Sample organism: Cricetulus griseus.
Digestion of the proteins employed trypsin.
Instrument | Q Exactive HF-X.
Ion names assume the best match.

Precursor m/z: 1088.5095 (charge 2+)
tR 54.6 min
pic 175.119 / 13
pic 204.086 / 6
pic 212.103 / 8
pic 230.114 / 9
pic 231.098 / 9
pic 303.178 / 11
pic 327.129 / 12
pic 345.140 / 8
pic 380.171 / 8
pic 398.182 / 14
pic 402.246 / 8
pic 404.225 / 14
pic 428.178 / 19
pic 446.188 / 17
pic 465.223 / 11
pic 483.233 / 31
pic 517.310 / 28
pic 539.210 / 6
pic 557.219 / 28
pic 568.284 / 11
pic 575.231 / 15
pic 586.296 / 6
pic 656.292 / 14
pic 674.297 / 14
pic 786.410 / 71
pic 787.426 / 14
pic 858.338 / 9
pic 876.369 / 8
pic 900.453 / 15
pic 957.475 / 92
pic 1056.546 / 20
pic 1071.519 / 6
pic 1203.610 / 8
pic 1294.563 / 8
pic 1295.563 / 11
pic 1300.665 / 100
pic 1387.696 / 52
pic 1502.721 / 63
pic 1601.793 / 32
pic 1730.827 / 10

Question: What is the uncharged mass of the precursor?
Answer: 2175.004 Da, where the mass equals 2 times (m/z − 1.00728).

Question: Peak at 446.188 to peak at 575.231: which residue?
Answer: The two peaks differ by 129.043; this matches glutamate (E), residue mass 129.043.

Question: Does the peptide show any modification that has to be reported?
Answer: Yes: deamidation on N16.

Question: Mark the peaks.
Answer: 175.119 = y1 +R; 303.178 = y3 +GA; 404.225 = y4 +T; 517.310 = y5 +I; 786.410 = y8 +PGN(deam); 900.453 = y9 +N; 957.475 = y10 +G; 1056.546 = y11 +V; 1203.610 = y12 +F; 1300.665 = y13 +P; 1387.696 = y14 +S; 1502.721 = y15 +D; 1601.793 = y16 +V; 1730.827 = y17 +E; 345.140 = b3 +DTQ; 446.188 = b4 +T; 575.231 = b5 +E; 674.297 = b6 +V; 327.129 = b3-H2O; 428.178 = b4-H2O; 557.219 = b5-H2O; 656.292 = b6-H2O; 212.103 = int. NP; 230.114 = int. TQ; 231.098 = int. TE

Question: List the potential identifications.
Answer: DTQTEVDSPFVGNPGN(deam)ITGAR - high, 95%

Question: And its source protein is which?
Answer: Tyrosine-protein kinase receptor UFO (Axl, A0A9J7GHS8), residues 22 to 42; number of other genes with the same peptide: 2.

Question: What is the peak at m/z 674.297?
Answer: The ion b6 gives the peak at m/z 674.297; it corresponds to the first 6 residues (DTQTEV), charge 1+.

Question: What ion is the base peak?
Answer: The ion y13 accounts for m/z 1300.665: the last 13 residues (PFVGNPGNITGAR), charge 1+.